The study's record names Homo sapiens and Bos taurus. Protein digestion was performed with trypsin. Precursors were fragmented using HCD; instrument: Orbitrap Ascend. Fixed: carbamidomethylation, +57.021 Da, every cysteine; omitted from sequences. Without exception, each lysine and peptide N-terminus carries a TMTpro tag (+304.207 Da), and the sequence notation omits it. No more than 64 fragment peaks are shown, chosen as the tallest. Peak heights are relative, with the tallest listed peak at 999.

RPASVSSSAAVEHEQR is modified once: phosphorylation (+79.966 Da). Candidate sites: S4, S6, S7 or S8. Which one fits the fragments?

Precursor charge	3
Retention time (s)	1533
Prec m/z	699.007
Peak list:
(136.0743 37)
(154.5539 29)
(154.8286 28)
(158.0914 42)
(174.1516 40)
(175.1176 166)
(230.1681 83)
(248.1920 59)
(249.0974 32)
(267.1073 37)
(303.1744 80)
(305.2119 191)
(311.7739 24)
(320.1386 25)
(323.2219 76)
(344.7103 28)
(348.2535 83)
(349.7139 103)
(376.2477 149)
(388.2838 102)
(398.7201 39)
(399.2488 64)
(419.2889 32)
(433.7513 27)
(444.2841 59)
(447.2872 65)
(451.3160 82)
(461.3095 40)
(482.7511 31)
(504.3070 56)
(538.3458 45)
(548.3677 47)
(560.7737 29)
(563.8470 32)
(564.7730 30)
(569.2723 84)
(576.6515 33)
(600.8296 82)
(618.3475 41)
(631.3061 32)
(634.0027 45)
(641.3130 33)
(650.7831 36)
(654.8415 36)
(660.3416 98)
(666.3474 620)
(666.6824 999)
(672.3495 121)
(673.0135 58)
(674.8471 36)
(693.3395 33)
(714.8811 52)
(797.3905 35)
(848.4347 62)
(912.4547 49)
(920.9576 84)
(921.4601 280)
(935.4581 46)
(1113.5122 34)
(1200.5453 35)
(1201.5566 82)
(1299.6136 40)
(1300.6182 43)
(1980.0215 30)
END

The modification is assigned to S4: RPAS(ph)VSSSAAVEHEQR. Checked against y11 at 1200.5453 and y12 at 1299.6136: S4 fits, no fit for S6. Placement on S4 fits y10 at 1113.5122, y11 at 1200.5453 and y12 at 1299.6136; placement on S7 does not. ion(s): y10 at 1113.5122, y11 at 1200.5453 and y12 at 1299.6136 | fits: S4 | does not fit: S8.

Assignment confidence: very high, 99%
Explained peaks: y1-NH3 = 158.0914, y1 = 175.1176, y2 = 303.1744, intact tag = 305.2119, b4-H3PO4(2+) = 349.7139, b5-H3PO4(2+) = 399.2488, b1 = 461.3095, y4 = 569.2723, b10-H3PO4(2+) = 600.8296, precursor-H3PO4(3+) = 666.3474, precursor-H3PO4(3+) M+1 = 666.6824, b12-H3PO4(2+) = 714.8811, y10 = 1113.5122, y11 = 1200.5453, y12 = 1299.6136, y12 M+1 = 1300.6182